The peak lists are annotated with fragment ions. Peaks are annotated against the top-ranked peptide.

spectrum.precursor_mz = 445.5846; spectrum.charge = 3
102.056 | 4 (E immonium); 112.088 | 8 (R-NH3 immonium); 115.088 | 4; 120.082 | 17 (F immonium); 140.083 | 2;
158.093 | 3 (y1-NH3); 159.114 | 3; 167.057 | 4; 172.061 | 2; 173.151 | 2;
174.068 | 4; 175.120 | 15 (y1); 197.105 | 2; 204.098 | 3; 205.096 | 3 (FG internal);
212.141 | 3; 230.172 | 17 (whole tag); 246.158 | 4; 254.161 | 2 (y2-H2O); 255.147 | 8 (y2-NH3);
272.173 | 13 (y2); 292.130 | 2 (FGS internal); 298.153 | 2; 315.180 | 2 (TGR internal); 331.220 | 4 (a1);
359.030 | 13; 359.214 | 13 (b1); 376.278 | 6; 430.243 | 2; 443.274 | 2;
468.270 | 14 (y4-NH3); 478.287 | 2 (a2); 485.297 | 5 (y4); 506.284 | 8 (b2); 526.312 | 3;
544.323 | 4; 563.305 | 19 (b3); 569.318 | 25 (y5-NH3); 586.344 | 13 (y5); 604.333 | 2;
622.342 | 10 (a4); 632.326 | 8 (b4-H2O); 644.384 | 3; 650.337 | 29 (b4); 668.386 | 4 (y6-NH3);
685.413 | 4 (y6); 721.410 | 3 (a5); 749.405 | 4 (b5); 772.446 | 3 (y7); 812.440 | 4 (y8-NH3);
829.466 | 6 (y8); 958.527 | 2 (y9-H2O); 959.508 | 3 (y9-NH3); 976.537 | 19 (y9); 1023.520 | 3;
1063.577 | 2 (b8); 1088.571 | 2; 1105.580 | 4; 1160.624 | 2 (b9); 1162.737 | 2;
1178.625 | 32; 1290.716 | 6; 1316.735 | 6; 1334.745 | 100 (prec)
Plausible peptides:
#1 (+229.16)-EFGSVTGRPR | 0.99
Elemental formula: C55[13C]4H96N17[15N]O17; Theoretical neutral mass: 1333.7305 Da; Intensity explained: 76%; Bonds covered: 8 of 9; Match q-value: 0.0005; From protein: Adenylosuccinate synthetase (purA, A0A1K0JQT4); Organism: Cupriavidus necator

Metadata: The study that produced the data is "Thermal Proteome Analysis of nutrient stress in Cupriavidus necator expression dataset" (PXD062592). The sample derives from Cupriavidus necator H16. Sample details: strain: H16; material: cells. The digesting enzyme was trypsin. Acquisition instrument: Q Exactive. Fragments with a clear isotope pattern were recalculated as singly charged ions.